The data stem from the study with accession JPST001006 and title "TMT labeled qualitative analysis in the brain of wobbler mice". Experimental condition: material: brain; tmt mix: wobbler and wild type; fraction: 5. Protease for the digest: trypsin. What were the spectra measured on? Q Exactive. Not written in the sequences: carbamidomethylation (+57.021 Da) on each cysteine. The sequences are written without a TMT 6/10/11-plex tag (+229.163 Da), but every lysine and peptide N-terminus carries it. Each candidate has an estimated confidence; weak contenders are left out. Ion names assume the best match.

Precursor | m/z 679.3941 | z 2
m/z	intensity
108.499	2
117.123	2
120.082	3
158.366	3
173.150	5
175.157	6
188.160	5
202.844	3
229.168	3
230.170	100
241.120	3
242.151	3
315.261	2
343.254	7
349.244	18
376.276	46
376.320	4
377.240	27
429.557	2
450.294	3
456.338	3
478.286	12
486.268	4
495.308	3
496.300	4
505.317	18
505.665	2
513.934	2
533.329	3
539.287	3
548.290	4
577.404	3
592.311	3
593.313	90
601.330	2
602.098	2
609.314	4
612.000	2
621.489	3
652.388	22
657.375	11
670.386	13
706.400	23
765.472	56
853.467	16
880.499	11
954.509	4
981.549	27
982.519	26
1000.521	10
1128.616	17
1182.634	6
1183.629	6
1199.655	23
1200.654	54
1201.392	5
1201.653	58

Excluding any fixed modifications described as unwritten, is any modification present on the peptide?
No, none to report.

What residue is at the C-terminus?
Lysine, symbol K.

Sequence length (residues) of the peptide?
A total of 7 residues.

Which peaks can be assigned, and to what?
  120.082 imm F
  230.170 tag ion
  349.244 a1
  376.276 y1
  377.240 b1
  450.294 a2
  478.286 b2
  505.317 y2
  593.313 b3
  652.388 y3
  670.386 prec-H2O++
  706.400 b4
  765.472 y4
  853.467 b5
  880.499 y5
  954.509 a6
  981.549 y6
  982.519 b6

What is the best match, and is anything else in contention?
FTDLFEK (prob. 0.99)

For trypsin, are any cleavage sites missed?
The peptide contains none.

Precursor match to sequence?
Theoretical m/z 679.3920; mass error +3.1 ppm.

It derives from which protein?
Programmed cell death 6-interacting protein (Pdcd6ip, Q9WU78), residues 351 to 357.